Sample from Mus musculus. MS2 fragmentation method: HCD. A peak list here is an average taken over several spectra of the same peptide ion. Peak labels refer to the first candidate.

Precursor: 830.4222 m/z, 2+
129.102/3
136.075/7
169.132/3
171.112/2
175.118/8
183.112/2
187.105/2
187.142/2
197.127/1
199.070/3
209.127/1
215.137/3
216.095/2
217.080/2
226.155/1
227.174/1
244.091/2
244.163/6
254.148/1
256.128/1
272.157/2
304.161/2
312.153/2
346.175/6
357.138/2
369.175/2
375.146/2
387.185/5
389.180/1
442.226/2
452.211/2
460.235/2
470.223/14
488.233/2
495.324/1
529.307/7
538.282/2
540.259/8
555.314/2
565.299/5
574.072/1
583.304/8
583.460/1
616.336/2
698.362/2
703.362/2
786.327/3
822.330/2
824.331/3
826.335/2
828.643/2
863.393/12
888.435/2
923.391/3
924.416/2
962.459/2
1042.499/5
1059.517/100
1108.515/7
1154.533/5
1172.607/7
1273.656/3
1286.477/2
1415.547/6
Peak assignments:
169.132 → PV-CO internal
171.112 → b2
175.118 → y1
187.105 → SV internal
187.142 → TL-CO internal
197.127 → PV internal
199.070 → TD-H2O internal
215.137 → TL internal
217.080 → TD internal
244.163 → a3
254.148 → b3-H2O
256.128 → SPA internal
272.157 → b3
369.175 → b4-H2O
375.146 → GTDT internal
387.185 → b4
460.235 → a5
470.223 → b5-H2O
488.233 → b5
529.307 → y5
583.304 → b6-H2O
616.336 → y6
698.362 → b7
703.362 → y7
863.393 → y8
962.459 → y9
1042.499 → y10-NH3
1059.517 → y10
1172.607 → y11
1273.656 → y12
Proposed peptides:
1. LGTDTLPVC(+57.02)SSPASVR (99%)
Molecular formula: C69H118N20O25S